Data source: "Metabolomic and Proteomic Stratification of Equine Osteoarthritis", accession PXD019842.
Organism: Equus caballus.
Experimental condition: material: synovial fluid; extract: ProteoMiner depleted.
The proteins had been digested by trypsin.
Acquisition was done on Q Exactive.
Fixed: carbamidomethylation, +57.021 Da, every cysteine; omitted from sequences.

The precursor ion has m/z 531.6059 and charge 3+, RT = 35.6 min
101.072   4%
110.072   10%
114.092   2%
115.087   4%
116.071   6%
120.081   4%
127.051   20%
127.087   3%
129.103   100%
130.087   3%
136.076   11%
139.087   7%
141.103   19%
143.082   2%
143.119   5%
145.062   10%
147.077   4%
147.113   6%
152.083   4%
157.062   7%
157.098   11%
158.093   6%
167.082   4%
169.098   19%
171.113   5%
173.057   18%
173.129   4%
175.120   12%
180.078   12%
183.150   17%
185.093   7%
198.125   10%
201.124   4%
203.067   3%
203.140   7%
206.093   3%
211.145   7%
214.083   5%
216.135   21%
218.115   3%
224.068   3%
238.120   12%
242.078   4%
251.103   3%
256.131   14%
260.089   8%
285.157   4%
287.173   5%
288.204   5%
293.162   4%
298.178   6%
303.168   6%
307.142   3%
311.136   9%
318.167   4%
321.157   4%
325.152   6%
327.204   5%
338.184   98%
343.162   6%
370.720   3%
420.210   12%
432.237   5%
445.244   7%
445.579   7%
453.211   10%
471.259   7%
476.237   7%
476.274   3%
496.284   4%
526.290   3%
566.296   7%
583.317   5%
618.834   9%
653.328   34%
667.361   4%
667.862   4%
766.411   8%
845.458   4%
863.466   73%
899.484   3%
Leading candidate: GDSPASSKPISIDYR
Match confidence: very strong
Formula: C68H109N19O25
Intensity explained: 64%
Bond coverage: 12 of 14
Protein match: Fibronectin (FN1, Q28377)
Taxon: Equus caballus
Residues whose order the peaks leave open: G1-D2
Peak identities: y2 (338.18) | y7 (863.47) | y5 (653.33) | int(SK) (216.14) | int(PA) (169.10) | int(PA-CO) (141.10) | b2 (173.06) | int(PI-CO) (183.15) | int(SPA) (256.13) | int(SPA-H2O) (238.12) | y1 (175.12) | int(SP-CO) (157.10) | Y immonium (136.08) | a2 (145.06) | y3 (453.21) | int(SK-H2O) (198.13) | y11++ (618.83) | y6 (766.41) | b3 (260.09) | y12+++ 13C (445.58) | int(SP) (185.09) | y4 (566.30) | y12+++ (445.24) | int(PI) (211.15) | int(PASSK) (471.26) | int(SSK) (303.17) | int(PIS) (298.18) | int(SPAS) (343.16) | y1-NH3 (158.09) | y7++ (432.24) | y10++ (583.32) | int(IS-CO) (173.13) | b3-H2O (242.08) | y12++ 13C (667.86) | int(SP-H2O) (167.08) | y2-NH3 (321.16) | int(SSK-H2O) (285.16) | y12++ (667.36) | y8++ (496.28) | y7-H2O (845.46) | int(IS) (201.12) | int(PISID) (526.29) | int(DS) (203.07)